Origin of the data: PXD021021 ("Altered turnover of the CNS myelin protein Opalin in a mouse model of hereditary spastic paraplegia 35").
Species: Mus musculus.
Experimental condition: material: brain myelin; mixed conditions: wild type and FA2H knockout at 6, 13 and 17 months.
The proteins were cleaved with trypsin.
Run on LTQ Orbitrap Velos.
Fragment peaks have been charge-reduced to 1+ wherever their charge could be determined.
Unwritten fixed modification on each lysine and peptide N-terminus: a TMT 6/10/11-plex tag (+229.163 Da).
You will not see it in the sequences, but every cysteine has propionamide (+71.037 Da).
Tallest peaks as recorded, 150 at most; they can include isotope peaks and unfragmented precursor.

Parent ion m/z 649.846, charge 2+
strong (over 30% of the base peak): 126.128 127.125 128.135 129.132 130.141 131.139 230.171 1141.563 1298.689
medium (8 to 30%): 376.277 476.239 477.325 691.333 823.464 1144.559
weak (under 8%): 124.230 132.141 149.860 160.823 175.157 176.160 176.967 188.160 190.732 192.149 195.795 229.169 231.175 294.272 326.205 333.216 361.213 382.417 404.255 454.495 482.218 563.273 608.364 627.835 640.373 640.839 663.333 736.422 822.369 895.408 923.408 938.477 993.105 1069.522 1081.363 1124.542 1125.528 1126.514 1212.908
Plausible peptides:
#1 MDSQMTK	very strong, 99%
Modified residues: only the fixed ones
Elemental formula: C48[13C]8H97N11[15N]2O17S2
Theoretical neutral mass: 1297.6776 Da
Bonds covered: 6 of 6
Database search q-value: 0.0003
Source protein: Syntaxin-1B (Stx1b, P61264)
Protein positions: 182-188
Species: Mus musculus
Order not shown by the fragments: none
Labelled peaks:
376.28: y1
477.33: y2
608.36: y3
736.42: y4
823.46: y5
938.48: y6
361.21: b1
476.24: b2
563.27: b3
691.33: b4
822.37: b5
923.41: b6
333.22: a1
663.33: a4
640.84: parent-H2O²⁺
1298.69: parent
230.17: whole tag
126.13: reporter
127.13: reporter
128.14: reporter
129.13: reporter
130.14: reporter
131.14: reporter
132.14: reporter M+1
231.18: whole tag M+1